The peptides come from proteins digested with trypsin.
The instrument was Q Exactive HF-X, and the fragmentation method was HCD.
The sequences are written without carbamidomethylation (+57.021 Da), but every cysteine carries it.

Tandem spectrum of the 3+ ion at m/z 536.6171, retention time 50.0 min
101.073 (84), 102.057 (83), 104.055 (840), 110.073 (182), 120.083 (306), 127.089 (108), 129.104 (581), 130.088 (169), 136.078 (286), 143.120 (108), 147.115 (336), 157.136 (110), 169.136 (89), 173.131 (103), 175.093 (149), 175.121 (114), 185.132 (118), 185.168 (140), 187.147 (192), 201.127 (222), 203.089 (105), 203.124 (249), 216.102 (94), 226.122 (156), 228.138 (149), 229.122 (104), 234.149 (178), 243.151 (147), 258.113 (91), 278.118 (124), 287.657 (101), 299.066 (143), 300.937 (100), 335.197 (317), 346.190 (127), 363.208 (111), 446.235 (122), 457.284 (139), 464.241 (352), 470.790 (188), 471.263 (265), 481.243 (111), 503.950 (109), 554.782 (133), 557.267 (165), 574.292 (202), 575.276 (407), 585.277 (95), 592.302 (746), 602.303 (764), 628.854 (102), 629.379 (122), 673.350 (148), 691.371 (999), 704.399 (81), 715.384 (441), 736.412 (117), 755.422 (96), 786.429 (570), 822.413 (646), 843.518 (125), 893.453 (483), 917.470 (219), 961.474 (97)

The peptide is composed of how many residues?
The peptide has 14 residues.

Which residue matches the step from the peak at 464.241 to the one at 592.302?
The residue matching the gap of 128.061 is glutamine (Q), residue mass 128.059.

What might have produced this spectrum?
NKLDMLAMVQETSK
How sure: near certain
Also possible: none

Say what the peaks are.
101.073 -> imm Q, 102.057 -> imm E, 104.055 -> imm M, 129.104 -> y1-H2O+, 130.088 -> y1-NH3+, 147.115 -> y1+, 157.136 -> internal LA-CO, 175.093 -> internal AM-CO, 185.132 -> internal LA, 201.127 -> internal LD-CO, 203.089 -> internal AM, 226.122 -> b2-NH3+, 228.138 -> internal VQ, 229.122 -> internal LD, 234.149 -> y2+, 243.151 -> b2+, 258.113 -> internal QE, 335.197 -> y3+, 346.190 -> y6++, 446.235 -> y4-H2O+, 464.241 -> y4+, 471.263 -> b4+, 574.292 -> y5-H2O+, 575.276 -> y5-NH3+, 585.277 -> b5-NH3+, 592.302 -> y5+, 602.303 -> b5+, 691.371 -> y6+, 715.384 -> b6+, 786.429 -> b7+, 822.413 -> y7+, 893.453 -> y8+, 917.470 -> b8+

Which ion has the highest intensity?
m/z 691.371 corresponds to y6+, i.e. the last 6 residues (VQETSK), charge 1+.